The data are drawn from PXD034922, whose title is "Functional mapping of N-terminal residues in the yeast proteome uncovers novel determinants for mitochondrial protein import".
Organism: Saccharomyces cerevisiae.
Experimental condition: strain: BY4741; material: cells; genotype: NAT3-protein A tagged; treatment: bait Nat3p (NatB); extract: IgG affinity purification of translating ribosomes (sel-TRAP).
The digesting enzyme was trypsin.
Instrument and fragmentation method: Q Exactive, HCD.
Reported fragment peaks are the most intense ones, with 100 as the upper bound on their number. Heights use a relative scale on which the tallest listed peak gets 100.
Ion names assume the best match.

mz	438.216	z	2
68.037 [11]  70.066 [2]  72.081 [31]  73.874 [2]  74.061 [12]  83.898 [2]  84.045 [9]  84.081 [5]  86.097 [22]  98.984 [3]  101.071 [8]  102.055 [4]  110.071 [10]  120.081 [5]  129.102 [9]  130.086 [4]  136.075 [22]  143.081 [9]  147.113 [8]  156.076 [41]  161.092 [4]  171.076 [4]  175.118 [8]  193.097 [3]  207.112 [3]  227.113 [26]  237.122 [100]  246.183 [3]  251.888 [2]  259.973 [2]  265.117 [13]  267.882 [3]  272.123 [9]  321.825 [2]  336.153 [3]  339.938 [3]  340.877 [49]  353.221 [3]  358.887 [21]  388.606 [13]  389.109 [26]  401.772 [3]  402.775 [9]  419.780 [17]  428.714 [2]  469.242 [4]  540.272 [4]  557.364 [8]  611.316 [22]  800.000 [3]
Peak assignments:
74.061: a1
84.045: imm(E-H2O)
86.097: imm(L/I)
102.055: imm(E)
110.071: imm(H)
136.075: imm(Y)
143.081: internal-AA
156.076: y1
227.113: y2
237.122: a2
265.117: b2
272.123: internal-AAE
336.153: b3
469.242: y4
540.272: y5
611.316: y6
Interpretation: TYAAEIAH
Estimated probability: 0.98
Formula: C39H58N10O13
Share of listed intensity explained: 52%
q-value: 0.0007
Protein's organism: Saccharomyces cerevisiae
Measured neutral mass: 874.417 Da
Order not fixed by the main ion series: T1-Y2, E5-I6